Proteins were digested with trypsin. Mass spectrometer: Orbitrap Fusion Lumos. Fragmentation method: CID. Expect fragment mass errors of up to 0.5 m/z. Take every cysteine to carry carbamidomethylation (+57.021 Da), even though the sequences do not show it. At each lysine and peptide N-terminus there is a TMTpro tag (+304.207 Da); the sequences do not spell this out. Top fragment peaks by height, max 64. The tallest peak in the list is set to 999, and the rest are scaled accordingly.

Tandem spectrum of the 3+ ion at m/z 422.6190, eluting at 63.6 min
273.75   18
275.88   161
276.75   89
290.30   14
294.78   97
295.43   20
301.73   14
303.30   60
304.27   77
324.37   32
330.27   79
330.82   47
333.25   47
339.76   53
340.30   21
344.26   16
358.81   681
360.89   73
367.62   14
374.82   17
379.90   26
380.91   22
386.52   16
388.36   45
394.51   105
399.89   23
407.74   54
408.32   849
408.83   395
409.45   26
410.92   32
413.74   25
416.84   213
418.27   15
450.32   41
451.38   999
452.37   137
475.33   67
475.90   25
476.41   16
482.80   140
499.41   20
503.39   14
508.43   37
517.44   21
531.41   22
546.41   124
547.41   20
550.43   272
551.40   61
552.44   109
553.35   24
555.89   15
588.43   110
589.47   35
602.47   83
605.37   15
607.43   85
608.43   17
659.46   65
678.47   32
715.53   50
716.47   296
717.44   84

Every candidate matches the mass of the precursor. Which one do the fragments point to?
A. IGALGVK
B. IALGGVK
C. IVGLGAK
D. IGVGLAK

A, namely IGALGVK.

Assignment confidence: confident
Fragment annotation: 451.38 [y1 +K]; 550.43 [y2 +V]; 275.88 [y2(2+)]; 607.43 [y3 +G]; 360.89 [y4(2+) +L]; 475.33 [b2 +IG]; 546.41 [b3 +A]; 659.46 [b4 +L]; 330.27 [b4(2+)]; 716.47 [b5 +G]; 358.81 [b5(2+)]; 408.32 [b6(2+) +V]; 416.84 [prec-H2O(3+)]; 452.37 [y1 isotope]; 547.41 [b3 isotope]; 551.40 [y2 isotope]; 608.43 [y3 isotope]; 717.44 [b5 isotope]